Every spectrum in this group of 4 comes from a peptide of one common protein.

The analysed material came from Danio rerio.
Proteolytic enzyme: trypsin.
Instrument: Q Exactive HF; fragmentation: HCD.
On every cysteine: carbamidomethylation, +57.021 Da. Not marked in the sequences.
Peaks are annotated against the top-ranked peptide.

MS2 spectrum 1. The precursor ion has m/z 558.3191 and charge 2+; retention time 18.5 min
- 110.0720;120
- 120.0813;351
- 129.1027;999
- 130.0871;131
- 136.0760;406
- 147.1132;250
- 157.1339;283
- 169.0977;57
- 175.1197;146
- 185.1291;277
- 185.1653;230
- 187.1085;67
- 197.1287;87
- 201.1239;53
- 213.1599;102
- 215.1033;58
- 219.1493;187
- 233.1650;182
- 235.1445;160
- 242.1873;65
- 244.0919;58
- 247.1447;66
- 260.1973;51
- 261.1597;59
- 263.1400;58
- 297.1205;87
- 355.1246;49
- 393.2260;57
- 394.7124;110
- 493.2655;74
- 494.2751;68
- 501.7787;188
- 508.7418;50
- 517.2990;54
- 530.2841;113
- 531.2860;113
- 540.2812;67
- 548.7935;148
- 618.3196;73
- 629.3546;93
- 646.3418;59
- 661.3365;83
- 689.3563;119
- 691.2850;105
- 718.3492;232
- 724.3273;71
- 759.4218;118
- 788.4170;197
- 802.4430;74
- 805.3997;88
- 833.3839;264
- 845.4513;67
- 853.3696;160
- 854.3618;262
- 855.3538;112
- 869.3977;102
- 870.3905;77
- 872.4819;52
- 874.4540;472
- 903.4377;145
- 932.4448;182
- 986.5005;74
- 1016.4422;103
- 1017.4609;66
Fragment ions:
y1-H2O	129.10
y7	874.45
y1	147.11
y8 2+	501.78
y1-NH3	130.09
y6	759.42
y8-NH3 2+	493.27
b2	242.19
y5	646.34
y4	517.30
y2	260.20
Suggested sequence: IKDLEEQLK - confident

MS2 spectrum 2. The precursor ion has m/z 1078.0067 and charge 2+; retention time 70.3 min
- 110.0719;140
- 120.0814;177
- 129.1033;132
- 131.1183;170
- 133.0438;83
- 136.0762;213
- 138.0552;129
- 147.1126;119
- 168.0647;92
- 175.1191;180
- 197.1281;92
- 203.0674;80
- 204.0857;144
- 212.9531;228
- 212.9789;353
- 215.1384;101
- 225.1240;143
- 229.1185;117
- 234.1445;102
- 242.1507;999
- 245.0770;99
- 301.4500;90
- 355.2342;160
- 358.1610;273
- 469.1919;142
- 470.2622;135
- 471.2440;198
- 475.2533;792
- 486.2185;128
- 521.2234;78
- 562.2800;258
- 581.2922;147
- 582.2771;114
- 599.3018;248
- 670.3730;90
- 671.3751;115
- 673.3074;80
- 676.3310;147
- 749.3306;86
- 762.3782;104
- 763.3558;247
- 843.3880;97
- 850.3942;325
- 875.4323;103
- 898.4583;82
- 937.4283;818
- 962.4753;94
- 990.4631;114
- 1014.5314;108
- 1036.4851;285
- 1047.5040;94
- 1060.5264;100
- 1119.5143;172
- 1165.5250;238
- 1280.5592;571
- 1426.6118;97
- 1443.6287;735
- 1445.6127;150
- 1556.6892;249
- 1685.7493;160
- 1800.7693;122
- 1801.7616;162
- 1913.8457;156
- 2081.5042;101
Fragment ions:
b2	242.15
y10	937.43
y5	475.25
y14	1443.63
y13	1280.56
y9	850.39
y11	1036.49
LDE internal	358.16
y6	562.28
y15	1556.69
b5	599.30
y8	763.36
y12	1165.53
imm Y	136.08
LDEL internal	471.24
b9	1119.51
y17 isotope	1801.76
b3	355.23
y16	1685.75
y18	1913.85
b5-H2O	581.29
y7	676.33
b2-NH3	225.12
b4	470.26
y1-H2O	129.10
QLDE internal	486.22
y17	1800.77
y1	147.11
LD internal	229.12
b5-NH3	582.28
b8	990.46
y2	234.14
DE internal	245.08
y14-NH3	1426.61
y16 2+	843.39
a8	962.48
DELY internal	521.22
Suggested sequence: IQLDELYDEVSSSNSPGSSK - confident

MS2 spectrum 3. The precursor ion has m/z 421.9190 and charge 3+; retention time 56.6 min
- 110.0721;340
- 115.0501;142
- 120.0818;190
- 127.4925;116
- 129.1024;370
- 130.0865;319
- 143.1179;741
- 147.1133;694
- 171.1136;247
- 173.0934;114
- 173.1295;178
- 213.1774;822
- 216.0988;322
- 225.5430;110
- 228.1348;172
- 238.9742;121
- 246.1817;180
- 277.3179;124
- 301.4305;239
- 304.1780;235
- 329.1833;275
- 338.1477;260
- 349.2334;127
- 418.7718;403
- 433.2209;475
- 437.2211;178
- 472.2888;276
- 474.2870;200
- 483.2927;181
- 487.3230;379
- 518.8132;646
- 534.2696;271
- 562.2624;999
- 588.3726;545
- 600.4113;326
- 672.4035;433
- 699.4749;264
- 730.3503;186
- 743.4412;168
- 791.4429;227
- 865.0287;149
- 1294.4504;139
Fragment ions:
y1	147.11
y9 2+	518.81
y7 2+	418.77
y4	487.32
y1-H2O	129.10
imm H	110.07
y5	600.41
y1-NH3	130.09
y6	699.47
AEH internal	338.15
y8-H2O 2+	474.29
y8 2+	483.29
y2	246.18
b3	228.13
b2	115.05
Suggested sequence: GGIAEHVLQIVK - confident

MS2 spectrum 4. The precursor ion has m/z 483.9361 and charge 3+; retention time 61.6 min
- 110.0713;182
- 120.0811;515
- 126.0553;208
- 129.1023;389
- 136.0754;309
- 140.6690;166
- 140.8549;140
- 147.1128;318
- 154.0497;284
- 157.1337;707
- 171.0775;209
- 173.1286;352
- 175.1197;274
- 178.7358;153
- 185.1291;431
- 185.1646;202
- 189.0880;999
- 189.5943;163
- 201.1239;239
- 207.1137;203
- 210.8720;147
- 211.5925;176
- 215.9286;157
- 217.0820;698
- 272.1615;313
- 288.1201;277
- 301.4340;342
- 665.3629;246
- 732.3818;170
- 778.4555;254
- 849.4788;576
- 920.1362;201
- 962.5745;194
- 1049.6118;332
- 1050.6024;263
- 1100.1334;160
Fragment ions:
a2	189.09
AI-CO internal	157.13
b2	217.08
y7	849.48
imm F	120.08
AI internal	185.13
y1-H2O	129.10
IS-CO internal	173.13
y9	1049.61
y1	147.11
AIS internal	272.16
b3	288.12
y6	778.46
y5	665.36
IS internal	201.12
y8	962.57
Suggested sequence: SEAISIALNEFKK - confident

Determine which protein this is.
Uncharacterized protein si:ch211-14a17.10 isoform X1 (si:ch211-14a17.10, A0AC58HQF3).

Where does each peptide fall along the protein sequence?
IQLDELYDEVSSSNSPGSSK (86-105), SEAISIALNEFKK (174-186), GGIAEHVLQIVK (199-210), IKDLEEQLK (600-608).

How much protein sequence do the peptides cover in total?
They cover 54 of 1344 residues (4%).